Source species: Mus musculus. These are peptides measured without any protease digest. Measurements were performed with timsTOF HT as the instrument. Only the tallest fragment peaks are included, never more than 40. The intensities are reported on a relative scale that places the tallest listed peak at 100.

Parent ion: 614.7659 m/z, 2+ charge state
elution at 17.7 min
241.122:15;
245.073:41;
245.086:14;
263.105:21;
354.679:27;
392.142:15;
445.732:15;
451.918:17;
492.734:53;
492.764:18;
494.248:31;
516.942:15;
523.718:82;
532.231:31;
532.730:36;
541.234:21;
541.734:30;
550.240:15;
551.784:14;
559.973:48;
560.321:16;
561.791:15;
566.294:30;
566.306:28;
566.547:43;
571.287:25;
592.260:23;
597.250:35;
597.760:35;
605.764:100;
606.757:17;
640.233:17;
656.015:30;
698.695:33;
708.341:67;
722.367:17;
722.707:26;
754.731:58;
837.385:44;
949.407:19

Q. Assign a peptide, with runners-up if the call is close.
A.
1) EDFEHKYNF	99%

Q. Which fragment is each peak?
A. 245.073 [b2], 263.105 [y2-NH3], 354.679 [y5^2+], 392.142 [b3], 492.734 [y7^2+], 523.718 [b8-NH3^2+], 532.231 [b8^2+], 532.730 [b8^2+ 13C], 541.234 [y8-H2O^2+], 541.734 [y8-NH3^2+], 550.240 [y8^2+], 571.287 [y4], 605.764 [p-H2O^2+], 640.233 [b5-H2O], 708.341 [y5], 837.385 [y6], 949.407 [b7]

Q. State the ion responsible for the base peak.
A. Peak at m/z 605.764, assigned p-H2O^2+: the whole peptide after loss of water.

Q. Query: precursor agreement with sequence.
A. The theoretical value, m/z 614.7671, yields a relative error of -2.0 ppm.

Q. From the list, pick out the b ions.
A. b2, b3, b7 and b8.